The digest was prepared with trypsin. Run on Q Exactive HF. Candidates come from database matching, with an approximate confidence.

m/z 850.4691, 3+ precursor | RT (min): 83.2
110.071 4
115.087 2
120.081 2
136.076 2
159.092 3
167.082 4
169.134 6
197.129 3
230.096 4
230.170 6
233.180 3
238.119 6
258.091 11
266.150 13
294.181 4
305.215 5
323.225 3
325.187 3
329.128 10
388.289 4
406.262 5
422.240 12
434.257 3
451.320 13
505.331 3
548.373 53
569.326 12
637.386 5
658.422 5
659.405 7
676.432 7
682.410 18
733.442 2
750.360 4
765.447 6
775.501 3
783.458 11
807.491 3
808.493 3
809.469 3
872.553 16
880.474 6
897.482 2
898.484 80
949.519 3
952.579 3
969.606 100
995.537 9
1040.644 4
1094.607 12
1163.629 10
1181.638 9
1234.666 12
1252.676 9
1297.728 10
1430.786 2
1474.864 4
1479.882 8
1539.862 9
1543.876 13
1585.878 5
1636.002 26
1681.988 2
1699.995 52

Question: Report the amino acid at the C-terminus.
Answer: Lysine, symbol K.

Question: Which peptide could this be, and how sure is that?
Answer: [+304.2071]-TYITDPVSAPC[+57.0215]APPVQPK[+304.2071]
Posterior probability: 99%
Also possible: none

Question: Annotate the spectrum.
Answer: 136.076 Y immonium, 169.134 internal PV-CO, 197.129 internal PV, 230.096 internal PC[+57.0215]-CO, 258.091 internal PC[+57.0215], 266.150 internal APP, 294.181 internal PPV, 305.215 cleaved tag, 325.187 internal PVQ, 329.128 internal APC[+57.0215], 406.262 b1+, 422.240 internal PPVQ, 451.320 y1+, 548.373 y2+, 569.326 b2+, 658.422 y3-H2O+, 659.405 y3-NH3+, 676.432 y3+, 682.410 b3+, 765.447 b4-H2O+, 775.501 y4+, 783.458 b4+, 872.553 y5+, 880.474 b5-H2O+, 898.484 b5+, 952.579 y6-NH3+, 969.606 y6+, 995.537 b6+, 1040.644 y7+, 1094.607 b7+, 1163.629 b8-H2O+, 1181.638 b8+, 1234.666 b9-H2O+, 1252.676 b9+, 1297.728 y9+

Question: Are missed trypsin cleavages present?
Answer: Missed cleavages: none.

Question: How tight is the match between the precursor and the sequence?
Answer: Taking 850.4692 as the calculated m/z, the error equals -0.1 ppm.

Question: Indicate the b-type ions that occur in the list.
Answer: b1, b2, b3, b4, b5, b6, b7, b8 and b9.